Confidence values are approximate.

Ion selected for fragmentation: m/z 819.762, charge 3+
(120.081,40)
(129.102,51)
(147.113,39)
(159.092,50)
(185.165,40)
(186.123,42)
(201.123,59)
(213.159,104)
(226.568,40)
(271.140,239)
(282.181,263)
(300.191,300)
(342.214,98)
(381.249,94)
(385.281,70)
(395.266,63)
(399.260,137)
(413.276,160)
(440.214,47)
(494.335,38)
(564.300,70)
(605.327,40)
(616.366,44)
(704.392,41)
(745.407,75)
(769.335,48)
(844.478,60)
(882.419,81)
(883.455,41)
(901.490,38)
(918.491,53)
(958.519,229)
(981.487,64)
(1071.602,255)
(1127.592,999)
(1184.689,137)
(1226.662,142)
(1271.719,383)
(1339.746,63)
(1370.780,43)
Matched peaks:
129.102: y1-H2O+
147.113: y1+
159.092: imm W
605.327: y6+
704.392: y7+
918.491: y9+
Shortlist:
- GLLAEPLKMDEWGVDVVVSGSQK 60%
Neutral mass: 2456.264 Da

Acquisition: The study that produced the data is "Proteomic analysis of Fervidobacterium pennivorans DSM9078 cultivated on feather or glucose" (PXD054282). The sample was taken from Fervidobacterium pennivorans DSM 9078. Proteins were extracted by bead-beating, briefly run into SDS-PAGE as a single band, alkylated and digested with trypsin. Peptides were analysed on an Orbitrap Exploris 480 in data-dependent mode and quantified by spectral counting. Experimental condition: strain: DSM 9078; genome: CP003260. The sample was digested using trypsin. Run on Orbitrap Exploris 480.